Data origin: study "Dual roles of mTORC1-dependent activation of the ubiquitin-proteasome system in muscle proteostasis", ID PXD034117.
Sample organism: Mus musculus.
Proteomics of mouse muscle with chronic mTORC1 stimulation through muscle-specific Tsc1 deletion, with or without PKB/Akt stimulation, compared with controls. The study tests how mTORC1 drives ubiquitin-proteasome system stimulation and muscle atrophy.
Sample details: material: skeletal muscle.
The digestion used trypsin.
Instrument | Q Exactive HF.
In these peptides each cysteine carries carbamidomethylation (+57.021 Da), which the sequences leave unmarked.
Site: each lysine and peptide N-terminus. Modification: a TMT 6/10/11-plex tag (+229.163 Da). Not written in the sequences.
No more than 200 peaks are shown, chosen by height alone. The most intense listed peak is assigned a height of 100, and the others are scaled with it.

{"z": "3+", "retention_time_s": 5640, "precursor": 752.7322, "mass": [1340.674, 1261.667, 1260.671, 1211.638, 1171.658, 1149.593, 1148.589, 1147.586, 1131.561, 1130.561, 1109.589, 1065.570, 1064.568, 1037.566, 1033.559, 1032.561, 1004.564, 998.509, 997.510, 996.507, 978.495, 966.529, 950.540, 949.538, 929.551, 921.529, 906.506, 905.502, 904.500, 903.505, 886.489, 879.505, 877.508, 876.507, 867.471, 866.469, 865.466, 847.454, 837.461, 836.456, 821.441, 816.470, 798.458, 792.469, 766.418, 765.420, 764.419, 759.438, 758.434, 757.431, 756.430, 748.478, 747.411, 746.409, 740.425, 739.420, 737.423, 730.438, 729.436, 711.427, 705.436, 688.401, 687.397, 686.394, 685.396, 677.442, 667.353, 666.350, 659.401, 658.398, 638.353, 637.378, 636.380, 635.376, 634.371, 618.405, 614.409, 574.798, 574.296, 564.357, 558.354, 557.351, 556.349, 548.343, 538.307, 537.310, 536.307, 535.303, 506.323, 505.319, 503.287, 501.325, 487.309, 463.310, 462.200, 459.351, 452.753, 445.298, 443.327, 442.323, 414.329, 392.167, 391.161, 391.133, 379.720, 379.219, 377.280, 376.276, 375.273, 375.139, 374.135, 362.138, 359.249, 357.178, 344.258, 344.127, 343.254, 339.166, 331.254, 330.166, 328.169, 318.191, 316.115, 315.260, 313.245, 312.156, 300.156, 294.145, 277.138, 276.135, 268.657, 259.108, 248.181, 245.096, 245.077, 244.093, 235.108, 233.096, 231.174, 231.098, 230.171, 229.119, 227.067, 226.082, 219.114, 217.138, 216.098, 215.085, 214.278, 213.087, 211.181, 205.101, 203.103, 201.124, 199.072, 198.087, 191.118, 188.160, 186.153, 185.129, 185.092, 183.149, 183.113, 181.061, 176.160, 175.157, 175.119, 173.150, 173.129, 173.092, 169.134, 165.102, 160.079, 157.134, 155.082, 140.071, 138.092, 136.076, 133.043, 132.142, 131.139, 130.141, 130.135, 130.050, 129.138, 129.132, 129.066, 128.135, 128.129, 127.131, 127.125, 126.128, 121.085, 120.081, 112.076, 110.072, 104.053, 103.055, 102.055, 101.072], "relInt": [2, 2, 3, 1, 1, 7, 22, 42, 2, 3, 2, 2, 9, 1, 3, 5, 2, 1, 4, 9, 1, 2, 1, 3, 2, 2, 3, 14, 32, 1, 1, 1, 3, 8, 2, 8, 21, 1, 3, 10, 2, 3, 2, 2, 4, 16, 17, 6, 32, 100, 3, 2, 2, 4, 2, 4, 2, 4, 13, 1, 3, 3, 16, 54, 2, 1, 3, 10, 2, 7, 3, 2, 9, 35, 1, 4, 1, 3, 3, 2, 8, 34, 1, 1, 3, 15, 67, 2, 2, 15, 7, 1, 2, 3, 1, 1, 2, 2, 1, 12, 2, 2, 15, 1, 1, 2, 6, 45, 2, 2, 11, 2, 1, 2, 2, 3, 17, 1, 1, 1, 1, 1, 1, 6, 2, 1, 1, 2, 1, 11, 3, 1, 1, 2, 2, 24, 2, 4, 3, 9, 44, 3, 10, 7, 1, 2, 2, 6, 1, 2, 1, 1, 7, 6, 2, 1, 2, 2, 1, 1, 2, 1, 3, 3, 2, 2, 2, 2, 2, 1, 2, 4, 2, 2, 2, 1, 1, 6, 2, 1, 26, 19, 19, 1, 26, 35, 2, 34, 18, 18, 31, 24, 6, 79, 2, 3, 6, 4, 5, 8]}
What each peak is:
376.276 y1
536.307 y2
268.657 y2++
635.376 y3
318.191 y3++
764.419 y4
865.466 y5
996.507 y6
1109.589 y7
343.254 b1
442.323 b2
557.351 b3
686.394 b4
757.431 b5
904.500 b6
1032.561 b7
1147.586 b8
1260.671 b9
359.249 y1-NH3
746.409 y4-H2O
847.454 y5-H2O
978.495 y6-H2O
739.420 b5-H2O
886.489 b6-H2O
1130.561 b8-NH3
315.260 a1
414.329 a2
658.398 a4
729.436 a5
876.507 a6
1004.564 a7
191.118 AF-CO internal
201.124 DL-CO internal
203.103 TE-CO internal
205.101 MT-CO internal
213.087 TE-H2O internal
215.085 MT-H2O internal
216.098 QD-CO internal
219.114 AF internal
227.067 DE-H2O internal
229.119 DL internal
231.098 TE internal
233.096 MT internal
244.093 QD internal
245.077 DE internal
276.135 FQ internal
312.156 TEV-H2O internal
316.115 DEA internal
330.166 TEV internal
344.127 MTE-H2O internal
357.178 QDL internal
362.138 MTE internal
391.161 FQD internal
462.200 AFQD internal
101.072 imm(Q)
102.055 imm(E)
104.053 imm(M)
120.081 imm(F)
133.043 imm(C(cam))
230.171 intact tag
126.128 reporter ion
127.125 reporter ion
127.131 reporter ion
128.129 reporter ion
128.135 reporter ion
129.132 reporter ion
129.138 reporter ion
130.135 reporter ion
130.141 reporter ion
131.139 reporter ion
121.085 imm(F) 13C
132.142 reporter ion 13C
231.174 intact tag 13C
245.096 QD internal 13C
277.138 FQ internal 13C
344.258 b1 13C
377.280 y1 13C
392.167 FQD internal 13C
443.327 b2 13C
537.310 y2 13C
558.354 b3 13C
636.380 y3 13C
637.378 y3 13C2
659.401 a4 13C
687.397 b4 13C
688.401 b4 13C2
730.438 a5 13C
740.425 b5-H2O 13C
747.411 y4-H2O 13C
758.434 b5 13C
759.438 b5 13C2
866.469 y5 13C
867.471 y5 13C2
877.508 a6 13C
905.502 b6 13C
906.506 b6 13C2
997.510 y6 13C
998.509 y6 13C2
1033.559 b7 13C
1131.561 b8-NH3 13C
1148.589 b8 13C
1149.593 b8 13C2
1261.667 b9 13C
Putative IDs:
#1 LVDEAFQDLMTEVCK, probability 99%
Bonds covered: 14 of 14; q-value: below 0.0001; From protein: Myomesin-1 (Myom1, Q62234); Measured neutral mass: 2255.175 Da; Stretches of unproven order: none
Further peaks fit a co-eluting peptide: LCYVALDFEQEMATAASSSSLEK, charge 4, m/z 752.88; its peaks: b2 503.287, y2 505.319, y3 618.405, b3 666.350, y4 705.436, b4 765.420, y5 792.469, b5 836.456, y6 879.505, b6 949.538, y7 966.529, y8 1037.566, b7 1064.568, b8 1211.638, b9 1340.674